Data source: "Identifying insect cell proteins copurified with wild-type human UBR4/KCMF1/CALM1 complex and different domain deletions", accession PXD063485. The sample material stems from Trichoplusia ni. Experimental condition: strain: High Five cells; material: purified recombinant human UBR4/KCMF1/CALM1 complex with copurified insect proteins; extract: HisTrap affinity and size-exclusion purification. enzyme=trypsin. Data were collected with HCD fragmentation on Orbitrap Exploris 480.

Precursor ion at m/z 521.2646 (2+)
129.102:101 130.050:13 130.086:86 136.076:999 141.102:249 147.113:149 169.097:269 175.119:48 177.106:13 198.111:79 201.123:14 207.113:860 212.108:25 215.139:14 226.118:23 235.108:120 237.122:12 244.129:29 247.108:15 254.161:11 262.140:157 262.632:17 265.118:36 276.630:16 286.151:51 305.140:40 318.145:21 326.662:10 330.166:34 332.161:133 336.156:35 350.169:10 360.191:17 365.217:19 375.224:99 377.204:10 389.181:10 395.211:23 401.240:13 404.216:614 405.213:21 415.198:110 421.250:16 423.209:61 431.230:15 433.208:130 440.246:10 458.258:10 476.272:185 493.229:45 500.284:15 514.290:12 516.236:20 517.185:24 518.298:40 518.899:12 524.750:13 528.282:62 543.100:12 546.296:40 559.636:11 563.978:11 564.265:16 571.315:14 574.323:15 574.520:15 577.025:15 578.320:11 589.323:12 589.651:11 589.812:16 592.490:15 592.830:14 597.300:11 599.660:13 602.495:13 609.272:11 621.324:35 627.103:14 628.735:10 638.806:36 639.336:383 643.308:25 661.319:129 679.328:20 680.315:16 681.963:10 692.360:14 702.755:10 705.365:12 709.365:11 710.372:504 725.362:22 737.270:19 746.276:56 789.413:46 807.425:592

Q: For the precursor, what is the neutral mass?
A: Mass (neutral) 1040.515 Da, computed as (m/z − 1.00728) × 2.

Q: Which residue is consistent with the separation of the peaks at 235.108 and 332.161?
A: That is a gap of 97.053, so it matches proline (P) (residue mass 97.053).

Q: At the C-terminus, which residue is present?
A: That is lysine (K).

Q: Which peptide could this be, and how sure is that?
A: AYPAYTLDK [very high, 99%]

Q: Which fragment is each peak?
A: y1-H2O (129.102); y1-NH3 (130.086); immonium Y (136.076); internal PA-CO (141.102); y1 (147.113); internal PA (169.097); a2 (207.113); internal TL (215.139); b2 (235.108); internal YT-CO (237.122); y2-H2O (244.129); internal YT-H2O (247.108); y2 (262.140); internal YT (265.118); internal AYT-H2O (318.145); internal TLD (330.166); b3 (332.161); internal AYT (336.156); y3 (375.224); y7-H2O^2 (395.211); y7^2 (404.216); internal PAYT (433.208); y4-H2O (458.258); y4 (476.272); internal YTLD (493.229); internal PAYTL (546.296); y5-H2O (621.324); y5 (639.336); internal PAYTLD (661.319); y6-H2O (692.360); y6 (710.372); y7-H2O (789.413); y7 (807.425)

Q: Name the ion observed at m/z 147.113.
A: m/z 147.113 corresponds to y1, i.e. the last residue (K), charge 1+.

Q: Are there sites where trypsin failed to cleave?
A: No missed cleavages.

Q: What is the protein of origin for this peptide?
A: Paired amphipathic helix protein Sin3b (LOC113504319, A0A7E5WQC9), residues 1158 to 1166; the same sequence is also encoded elsewhere (other genes: 1).